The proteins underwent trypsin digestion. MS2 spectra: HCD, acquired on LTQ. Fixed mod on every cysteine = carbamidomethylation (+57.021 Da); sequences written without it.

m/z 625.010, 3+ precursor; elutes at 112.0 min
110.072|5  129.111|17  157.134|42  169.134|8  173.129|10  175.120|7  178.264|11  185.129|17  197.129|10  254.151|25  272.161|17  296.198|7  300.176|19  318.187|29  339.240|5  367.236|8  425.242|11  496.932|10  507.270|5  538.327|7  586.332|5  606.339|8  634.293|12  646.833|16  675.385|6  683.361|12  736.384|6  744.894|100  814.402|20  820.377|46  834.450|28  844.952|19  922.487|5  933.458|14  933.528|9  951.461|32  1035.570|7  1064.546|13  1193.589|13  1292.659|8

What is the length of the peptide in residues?
A total of 17 residues.

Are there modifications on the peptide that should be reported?
No, none.

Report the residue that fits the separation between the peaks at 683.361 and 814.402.
Subtraction gives 131.041, which matches the residue mass of methionine (M) (131.040).

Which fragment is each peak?
ion	m/z
y1 +R	175.120
y6	683.361
y7 +M	814.402
y8 +H	951.461
y9 +L	1064.546
y10 +E	1193.589
y11 +V	1292.659
y11++	646.833
y13++ +PV	744.894
y15++ +SI	844.952
b2 +AI	185.129
b3 +S	272.161
y8-H2O	933.458
y13-NH3++	736.384
b3-H2O	254.151
b4-H2O	367.236
a2	157.134
int. PV-CO	169.134
int. PV	197.129
int. PVV	296.198
int. PVVE	425.242
int. PVVEL	538.327
int. PVVELH	675.385
H immonium	110.072

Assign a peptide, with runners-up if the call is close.
AISIPVVELHMSNVHAR
P(correct): 99%

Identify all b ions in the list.
b2 and b3.

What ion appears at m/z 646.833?
Ion: y11++. m/z: 646.833. Corresponds to the last 11 residues (VELHMSNVHAR), charge 2+.